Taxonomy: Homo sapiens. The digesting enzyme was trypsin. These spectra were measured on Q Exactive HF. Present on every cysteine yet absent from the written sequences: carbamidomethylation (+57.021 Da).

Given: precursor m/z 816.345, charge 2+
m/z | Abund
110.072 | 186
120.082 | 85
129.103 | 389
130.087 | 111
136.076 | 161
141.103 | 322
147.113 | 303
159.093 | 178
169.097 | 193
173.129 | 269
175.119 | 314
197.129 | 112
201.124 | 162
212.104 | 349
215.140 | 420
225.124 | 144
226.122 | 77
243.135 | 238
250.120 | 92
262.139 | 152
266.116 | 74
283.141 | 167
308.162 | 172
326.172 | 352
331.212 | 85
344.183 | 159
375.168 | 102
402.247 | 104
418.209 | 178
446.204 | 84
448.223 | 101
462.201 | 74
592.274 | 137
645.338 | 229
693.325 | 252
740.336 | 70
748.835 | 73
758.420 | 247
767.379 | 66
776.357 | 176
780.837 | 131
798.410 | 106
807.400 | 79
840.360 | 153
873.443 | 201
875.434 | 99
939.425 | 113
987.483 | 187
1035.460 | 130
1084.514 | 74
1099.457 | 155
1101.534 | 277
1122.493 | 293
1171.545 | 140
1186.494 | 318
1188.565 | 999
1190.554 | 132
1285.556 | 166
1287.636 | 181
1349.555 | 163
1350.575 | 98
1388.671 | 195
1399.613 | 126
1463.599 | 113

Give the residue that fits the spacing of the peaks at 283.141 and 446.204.
Observed 163.063, residue mass 163.063, matched to tyrosine (Y).

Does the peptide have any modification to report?
Yes. Modification list: oxidation on M8.

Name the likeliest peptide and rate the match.
1. APNYSCVM[Oxidation]TGSWDK (confidence 99%)

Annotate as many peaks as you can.
129.10 y1-H2O
141.10 a2
1186.49 y10
147.11 y1
1122.49 y10-CH4SO
693.33 y6
169.10 b2
159.09 immonium W
418.21 a4
776.36 y7-CH4SO
283.14 b3
1285.56 y11-CH4SO
1349.56 y11
136.08 immonium Y
1099.46 y9
840.36 y7
262.14 y2
592.27 y5
780.84 y13²⁺
1035.46 y9-CH4SO
1463.60 y12
939.43 y8
130.09 y1-NH3
375.17 int(PNY)
448.22 y3
875.43 y8-CH4SO
446.20 b4
266.12 b3-NH3
462.20 int(PNYS)
748.84 y13-CH4SO²⁺

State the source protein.
mRNA export factor RAE1 (RAE1, P78406), residues 138 to 151.

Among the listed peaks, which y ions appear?
y1, y2, y3, y5, y6, y7, y8, y9, y10, y11, y12 and y13.

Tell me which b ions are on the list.
b2, b3 and b4.